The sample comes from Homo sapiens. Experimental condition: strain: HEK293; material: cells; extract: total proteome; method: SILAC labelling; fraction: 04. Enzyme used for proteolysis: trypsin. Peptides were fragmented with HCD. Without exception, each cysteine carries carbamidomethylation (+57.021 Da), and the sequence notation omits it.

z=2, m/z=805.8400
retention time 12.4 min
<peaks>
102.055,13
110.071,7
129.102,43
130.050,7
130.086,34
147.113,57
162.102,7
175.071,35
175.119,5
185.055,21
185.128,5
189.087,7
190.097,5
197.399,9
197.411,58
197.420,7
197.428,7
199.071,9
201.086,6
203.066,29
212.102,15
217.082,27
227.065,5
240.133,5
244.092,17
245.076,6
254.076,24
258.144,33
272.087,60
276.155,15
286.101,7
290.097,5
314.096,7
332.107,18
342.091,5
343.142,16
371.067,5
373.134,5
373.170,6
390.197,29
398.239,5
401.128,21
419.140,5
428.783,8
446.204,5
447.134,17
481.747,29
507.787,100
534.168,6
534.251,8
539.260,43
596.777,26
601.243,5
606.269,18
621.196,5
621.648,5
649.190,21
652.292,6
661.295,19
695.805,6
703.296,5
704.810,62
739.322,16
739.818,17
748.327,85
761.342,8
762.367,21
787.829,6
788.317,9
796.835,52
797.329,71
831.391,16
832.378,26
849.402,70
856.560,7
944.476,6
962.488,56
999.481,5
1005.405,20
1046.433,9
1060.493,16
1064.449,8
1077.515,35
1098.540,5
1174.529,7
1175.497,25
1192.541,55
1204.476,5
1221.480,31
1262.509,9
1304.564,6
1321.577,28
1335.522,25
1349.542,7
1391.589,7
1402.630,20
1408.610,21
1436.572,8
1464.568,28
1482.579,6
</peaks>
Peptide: DSSEDDISRSENEK, probability 99%
Mods: none
Precursor error: -3.0 ppm
Bonds covered: 12 of 13
Protein's organism: Homo sapiens
Order not shown by the fragments: S10-E11
Fragment matches: 102.055 immonium E; 129.102 y(1)-H2O; 130.086 y(1)-NH3; 147.113 y(1); 175.071 a(2); 185.055 b(2)-H2O; 189.087 internal SE-CO; 199.071 internal SE-H2O; 203.066 b(2); 217.082 internal SE; 227.065 internal ED-H2O; 244.092 internal EN; 245.076 internal ED; 258.144 y(2)-H2O; 272.087 b(3)-H2O; 276.155 y(2); 290.097 b(3); 314.096 internal SED-H2O; 332.107 internal SED; 373.134 internal ENE; 373.170 y(3)-NH3; 390.197 y(3); 401.128 b(4)-H2O; 419.140 b(4); 447.134 internal SEDD; 481.747 y(8)^2; 534.168 b(5); 539.260 y(9)^2; 596.777 y(10)^2; 606.269 y(5); 621.196 a(6); 649.190 b(6); 652.292 y(11)-H2O^2; 661.295 y(11)^2; 695.805 y(12)-H2O^2; 704.810 y(12)^2; 739.322 y(13)-H2O^2; 739.818 y(13)-NH3^2; 748.327 y(13)^2; 762.367 y(6); 796.835 p-H2O^2; 797.329 p-NH3^2; 831.391 y(7)-H2O; 832.378 y(7)-NH3; 849.402 y(7); 944.476 y(8)-H2O; 962.488 y(8); 1005.405 b(9); 1060.493 y(9)-NH3; 1077.515 y(9); 1174.529 y(10)-H2O; 1192.541 y(10); 1221.480 b(11); 1304.564 y(11)-NH3; 1321.577 y(11); 1335.522 b(12); 1391.589 y(12)-NH3; 1408.610 y(12); 1436.572 a(13); 1464.568 b(13)